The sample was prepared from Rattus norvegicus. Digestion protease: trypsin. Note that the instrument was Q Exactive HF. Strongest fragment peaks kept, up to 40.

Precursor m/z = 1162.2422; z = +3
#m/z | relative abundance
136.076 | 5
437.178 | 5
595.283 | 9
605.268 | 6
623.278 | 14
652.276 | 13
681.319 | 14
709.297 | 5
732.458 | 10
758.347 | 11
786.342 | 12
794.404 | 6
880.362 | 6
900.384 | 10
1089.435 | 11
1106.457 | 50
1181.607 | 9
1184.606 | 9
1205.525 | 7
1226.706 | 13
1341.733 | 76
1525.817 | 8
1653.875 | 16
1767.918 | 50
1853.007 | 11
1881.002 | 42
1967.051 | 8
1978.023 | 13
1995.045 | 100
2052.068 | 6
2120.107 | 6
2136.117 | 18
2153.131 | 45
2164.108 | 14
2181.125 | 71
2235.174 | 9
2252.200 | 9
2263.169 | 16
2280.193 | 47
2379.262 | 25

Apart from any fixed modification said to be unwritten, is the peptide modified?
Yes, report a TMTpro tag on the N-terminus, carbamidomethylation on C2 and a TMTpro tag on K5.

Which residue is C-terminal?
Residue: methionine (M).

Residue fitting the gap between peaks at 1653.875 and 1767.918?
The observed gap, 114.043, agrees with the residue mass of asparagine (N), 114.043.

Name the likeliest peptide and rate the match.
- [TMTpro]-TC[Carbamidomethyl]DIK[TMTpro]DPSQNINWVVPEGGGGPAYNGM (prob. 99%)

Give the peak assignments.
[(136.076, "imm Y"), (652.276, "y(6)"), (681.319, "b(3)"), (709.297, "y(7)"), (794.404, "b(4)"), (880.362, "y(10)"), (1089.435, "y(12)-NH3"), (1106.457, "y(12)"), (1205.525, "y(13)"), (1226.706, "b(5)"), (1341.733, "b(6)"), (1525.817, "b(8)"), (1653.875, "b(9)"), (1767.918, "b(10)"), (1853.007, "a(11)"), (1881.002, "b(11)"), (1967.051, "a(12)"), (1978.023, "b(12)-NH3"), (1995.045, "b(12)"), (2153.131, "a(13)"), (2164.108, "b(13)-NH3"), (2181.125, "b(13)"), (2252.200, "a(14)"), (2263.169, "b(14)-NH3"), (2280.193, "b(14)"), (2379.262, "b(15)")]

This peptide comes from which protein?
Electron transfer flavoprotein-ubiquinone oxidoreductase, mitochondrial (Etfdh, Q6UPE1), residues 590 to 616.

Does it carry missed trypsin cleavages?
1 in total, after K5.